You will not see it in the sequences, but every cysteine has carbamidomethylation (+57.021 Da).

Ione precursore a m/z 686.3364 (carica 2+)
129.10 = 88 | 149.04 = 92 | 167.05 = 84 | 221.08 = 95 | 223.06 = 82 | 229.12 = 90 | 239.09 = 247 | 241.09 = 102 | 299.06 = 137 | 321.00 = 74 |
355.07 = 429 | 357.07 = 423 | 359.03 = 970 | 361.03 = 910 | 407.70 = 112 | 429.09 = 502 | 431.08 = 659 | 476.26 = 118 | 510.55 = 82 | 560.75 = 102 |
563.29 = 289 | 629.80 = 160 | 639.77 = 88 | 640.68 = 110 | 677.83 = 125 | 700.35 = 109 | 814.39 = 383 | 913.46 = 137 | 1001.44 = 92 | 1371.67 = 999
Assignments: {"y4": 476.26, "y5 +S": 563.29, "y6 +H": 700.35, "y7 +N": 814.39, "y7^2": 407.70, "y8 +V": 913.46, "y11^2 +DET": 629.80, "b2 +LD": 229.12, "p-NH3^2": 677.83, "p": 1371.67}
Sequences that fit: {"LDETVNHSPGFR": "high"}
Modified residues: none
Formula: C59H90N18O20
Mass error: +0.3 ppm
Intensity explained: 32%
Bonds covered: 7 of 11
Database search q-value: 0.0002
Source protein: Por secretion system C-terminal sorting domain-containing protein (SAMN05444388_10582, A0A1M5NPF8)
Protein positions: 116-127
Precursor neutral mass: 1370.658 Da
Order taken from the database: E3-T4, P9-R12

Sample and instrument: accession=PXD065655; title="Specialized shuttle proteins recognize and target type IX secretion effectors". The sample analysed here came from Flavobacterium johnsoniae. Sample conditions: strain: CJ1827 (streptomycin-resistant derivative of ATCC 17061); material: cell lysate; medium: Casitone Yeast Extract (CYE); extract: anti-GFP co-immunoprecipitation after DSSO cross-linking. For digestion, trypsin was used. Data were collected on Q Exactive Plus. The peak lists were processed by MaxQuant, which moves fragments of known charge to their 1+ m/z.